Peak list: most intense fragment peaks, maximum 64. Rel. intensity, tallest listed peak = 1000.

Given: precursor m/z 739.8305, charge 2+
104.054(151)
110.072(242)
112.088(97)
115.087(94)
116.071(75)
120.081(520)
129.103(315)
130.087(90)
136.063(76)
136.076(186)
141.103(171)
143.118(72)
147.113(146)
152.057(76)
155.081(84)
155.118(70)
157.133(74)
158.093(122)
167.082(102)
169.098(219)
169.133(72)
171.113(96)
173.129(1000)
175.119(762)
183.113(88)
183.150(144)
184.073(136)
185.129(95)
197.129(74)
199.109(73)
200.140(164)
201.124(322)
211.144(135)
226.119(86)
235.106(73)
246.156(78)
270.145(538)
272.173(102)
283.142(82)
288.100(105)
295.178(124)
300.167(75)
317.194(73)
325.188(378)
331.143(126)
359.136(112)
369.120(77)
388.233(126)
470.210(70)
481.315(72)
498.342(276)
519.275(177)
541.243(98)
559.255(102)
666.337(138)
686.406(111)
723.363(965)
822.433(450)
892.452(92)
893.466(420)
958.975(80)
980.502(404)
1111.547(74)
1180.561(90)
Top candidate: SLS(ph)MSAVGFMAAAR
Estimated confidence: 95%
Other contenders: S(ph)LSMSAVGFMAAAR 5%
The fragments leave the site open.
Calculated mass: 1477.6459 Da
Ion assignments (first sequence):
- a2, 173.129
- y7, 723.363
- y1, 175.119
- b3-H3PO4, 270.145
- imm(F), 120.081
- y8, 822.433
- y9, 893.466
- y10, 980.502
- b2, 201.124
- y5, 519.275
- imm(M), 104.054
- y6, 666.337
- y4, 388.233
- y1-NH3, 158.093
- b6-H3PO4, 559.255
- imm(R-NH3), 112.088
- int(AV), 171.113
- y12-H3PO4, 1180.561
- b2-H2O, 183.113
- y2, 246.156
- y3-NH3, 300.167
- y11, 1111.547
- y3, 317.194
- int(AV-CO), 143.118

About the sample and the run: Sampled organism(s): Neurospora crassa. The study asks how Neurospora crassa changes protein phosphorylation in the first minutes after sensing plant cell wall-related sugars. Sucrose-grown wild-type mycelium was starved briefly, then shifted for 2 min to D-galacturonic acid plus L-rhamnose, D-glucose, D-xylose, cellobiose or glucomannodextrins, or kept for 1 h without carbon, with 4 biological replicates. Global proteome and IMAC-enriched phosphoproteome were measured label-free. The sample: strain: FGSC 2489; genotype: wild type; medium: Vogel's salts, pre-grown on 2% sucrose; treatment: D-xylose; dose: 2 mM; time: 2 minute; extract: IMAC phosphopeptide enrichment. Instrument = Q Exactive.